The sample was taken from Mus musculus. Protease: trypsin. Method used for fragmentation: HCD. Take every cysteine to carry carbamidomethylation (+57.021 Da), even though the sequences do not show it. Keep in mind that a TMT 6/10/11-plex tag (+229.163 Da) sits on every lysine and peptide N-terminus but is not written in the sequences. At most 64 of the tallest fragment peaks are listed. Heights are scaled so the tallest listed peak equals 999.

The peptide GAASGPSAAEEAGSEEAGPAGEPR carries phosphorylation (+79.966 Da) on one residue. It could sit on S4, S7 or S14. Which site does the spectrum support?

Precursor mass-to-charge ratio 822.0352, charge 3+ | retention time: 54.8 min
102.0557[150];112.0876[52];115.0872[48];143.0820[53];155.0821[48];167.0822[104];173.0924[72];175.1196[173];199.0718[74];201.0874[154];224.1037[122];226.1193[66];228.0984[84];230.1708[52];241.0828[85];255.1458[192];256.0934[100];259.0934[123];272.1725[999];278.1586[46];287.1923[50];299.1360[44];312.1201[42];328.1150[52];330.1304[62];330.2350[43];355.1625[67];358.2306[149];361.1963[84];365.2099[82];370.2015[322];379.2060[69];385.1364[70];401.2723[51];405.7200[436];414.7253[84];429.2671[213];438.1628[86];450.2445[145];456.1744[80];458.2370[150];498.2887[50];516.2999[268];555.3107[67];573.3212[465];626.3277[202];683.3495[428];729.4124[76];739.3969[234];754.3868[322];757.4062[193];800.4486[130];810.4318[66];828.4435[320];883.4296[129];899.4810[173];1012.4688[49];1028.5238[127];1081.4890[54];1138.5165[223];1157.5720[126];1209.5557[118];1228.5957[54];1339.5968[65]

It is on S14, making the peptide GAASGPSAAEEAGS[Phospho]EEAGPAGEPR. Looking at b7 at 757.4062, b8 at 828.4435 and b9 at 899.4810, the match is with S14, not with S7. Localization to S14 is in line with b4 at 516.2999, b5 at 573.3212 and b8 at 828.4435; localization to S4 is not.

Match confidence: 99%
Explained peaks:
175.1196 y1
272.1725 y2
458.2370 y4
626.3277 y6
683.3495 y7
754.3868 y8
883.4296 y9
1012.4688 y10
287.1923 b1
358.2306 b2
429.2671 b3
516.2999 b4
573.3212 b5
757.4062 b7
828.4435 b8
899.4810 b9
1028.5238 b10
1157.5720 b11
1228.5957 b12
255.1458 y2-NH3
1081.4890 y11-H3PO4
1138.5165 y12-H3PO4
1209.5557 y13-H3PO4
498.2887 b4-H2O
555.3107 b5-H2O
739.3969 b7-H2O
810.4318 b8-H2O
330.2350 a2
401.2723 a3
729.4124 a7
800.4486 a8
115.0872 AA-CO internal
143.0820 AA internal
155.0821 GP internal
173.0924 AE-CO internal
201.0874 AE internal
226.1193 AGP internal
241.0828 EE-H2O internal
259.0934 EE internal
312.1201 AEE-H2O internal
330.1304 AEE internal
355.1625 EAGP internal
102.0557 immonium E
112.0876 immonium R-NH3
230.1708 intact tag